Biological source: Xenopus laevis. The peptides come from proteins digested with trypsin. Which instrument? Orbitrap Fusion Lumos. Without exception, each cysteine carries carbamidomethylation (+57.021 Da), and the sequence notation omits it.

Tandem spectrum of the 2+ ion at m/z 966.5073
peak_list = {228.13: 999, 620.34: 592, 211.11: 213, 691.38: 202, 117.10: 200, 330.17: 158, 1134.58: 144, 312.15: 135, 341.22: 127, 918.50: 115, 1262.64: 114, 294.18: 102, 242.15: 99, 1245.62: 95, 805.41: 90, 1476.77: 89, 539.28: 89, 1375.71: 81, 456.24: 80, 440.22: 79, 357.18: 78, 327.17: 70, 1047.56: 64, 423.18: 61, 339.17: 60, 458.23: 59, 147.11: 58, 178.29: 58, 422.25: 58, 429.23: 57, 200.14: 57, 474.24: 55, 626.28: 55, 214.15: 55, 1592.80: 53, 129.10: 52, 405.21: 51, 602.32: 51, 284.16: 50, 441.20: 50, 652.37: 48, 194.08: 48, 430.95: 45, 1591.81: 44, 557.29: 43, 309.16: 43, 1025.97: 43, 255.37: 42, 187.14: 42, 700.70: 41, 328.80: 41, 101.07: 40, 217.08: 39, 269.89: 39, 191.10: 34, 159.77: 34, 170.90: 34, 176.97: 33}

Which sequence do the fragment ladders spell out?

Given a precursor m/z of 966.5073 and a charge of 2+, the neutral mass equals 1931.000 Da.

y fragments, read from the C-terminus, starting with one water and one proton (19.018):
y1 147.11: +128.09 = K
y2 294.18: +147.07 = F
y? 620.34: +326.16 = residues left unassigned
y? 691.38: +71.04 = A
y? 805.41: +114.03 = N
y? 918.50: +113.09 = L/I
y? 1047.56: +129.06 = E
y? 1134.58: +87.02 = S
y? 1262.64: +128.06 = Q
y? 1375.71: +113.07 = L/I
y? 1476.77: +101.06 = T
y? 1591.81: +115.04 = D
Interval from the last y ion to the full peptide (MH+): 340.20 = residues left unassigned

Start at 1.007 (a proton) and follow the b series from the N-terminus:
b2 228.13: +227.12 = possibly A + R, or L/I + N, or Q + V
b3 341.22: +113.09 = L/I
b4 456.24: +115.02 = D
b5 557.29: +101.05 = T

That gives [gap 227.12]LDTLQSELNA[gap 326.16]FK; these steps do not settle the rest. Any L could be I.

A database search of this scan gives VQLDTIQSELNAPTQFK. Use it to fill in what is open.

227.12 = VQ (calculated 227.127)
326.16 = PTQ (calculated 326.159)
Whole peptide: calculated 1931.000 Da, measured 1931.000.

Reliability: confident
Identified fragments: 101.07 (immonium Q), 129.10 (y1-H2O), 147.11 (y1), 200.14 (a2), 211.11 (b2-NH3), 214.15 (int QL-CO), 217.08 (int DT), 228.13 (b2), 242.15 (int QL), 294.18 (y2), 312.15 (int LDT-H2O), 330.17 (int LDT), 341.22 (b3), 357.18 (int QLD), 405.21 (y3-NH3), 456.24 (b4), 474.24 (int PTQF), 539.28 (b5-H2O), 557.29 (b5), 602.32 (y5-H2O), 620.34 (y5), 652.37 (b6-H2O), 691.38 (y6), 805.41 (y7), 918.50 (y8), 1047.56 (y9), 1134.58 (y10), 1245.62 (y11-NH3), 1262.64 (y11), 1375.71 (y12), 1476.77 (y13), 1591.81 (y14)